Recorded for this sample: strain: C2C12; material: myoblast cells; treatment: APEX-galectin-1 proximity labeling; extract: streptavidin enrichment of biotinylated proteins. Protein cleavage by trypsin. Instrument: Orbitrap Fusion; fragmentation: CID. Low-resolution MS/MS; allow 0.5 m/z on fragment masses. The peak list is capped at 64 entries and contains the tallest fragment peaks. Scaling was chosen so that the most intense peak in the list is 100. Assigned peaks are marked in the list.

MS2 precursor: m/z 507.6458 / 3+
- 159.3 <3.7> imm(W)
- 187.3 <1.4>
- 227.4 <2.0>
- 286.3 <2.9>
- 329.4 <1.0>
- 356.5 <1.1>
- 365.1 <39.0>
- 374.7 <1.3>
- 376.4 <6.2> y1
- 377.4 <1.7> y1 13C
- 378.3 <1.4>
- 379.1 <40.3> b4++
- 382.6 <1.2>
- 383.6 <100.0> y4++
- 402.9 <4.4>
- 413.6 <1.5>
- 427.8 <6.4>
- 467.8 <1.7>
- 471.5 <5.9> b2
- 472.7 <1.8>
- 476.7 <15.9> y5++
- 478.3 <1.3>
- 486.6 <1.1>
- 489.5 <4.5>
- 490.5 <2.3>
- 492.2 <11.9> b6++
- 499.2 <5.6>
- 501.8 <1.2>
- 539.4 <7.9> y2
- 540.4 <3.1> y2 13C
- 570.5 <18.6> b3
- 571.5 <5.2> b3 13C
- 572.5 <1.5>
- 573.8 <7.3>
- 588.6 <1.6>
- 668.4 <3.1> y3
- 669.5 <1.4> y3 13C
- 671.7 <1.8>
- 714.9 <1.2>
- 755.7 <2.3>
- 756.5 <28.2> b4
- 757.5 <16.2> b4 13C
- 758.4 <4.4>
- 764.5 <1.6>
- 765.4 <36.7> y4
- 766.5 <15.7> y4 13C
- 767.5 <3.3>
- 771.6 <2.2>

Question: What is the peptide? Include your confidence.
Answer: LK(+229.16)VWPEYK(+229.16) (very high)

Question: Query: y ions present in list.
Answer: y1, y2, y3, y4 and y5.

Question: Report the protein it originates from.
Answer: T-lymphocyte activation antigen CD80 (Cd80, Q00609), residues 85 to 92.

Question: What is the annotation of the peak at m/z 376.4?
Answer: m/z 376.4 = y1; the last residue (K), charge 1+.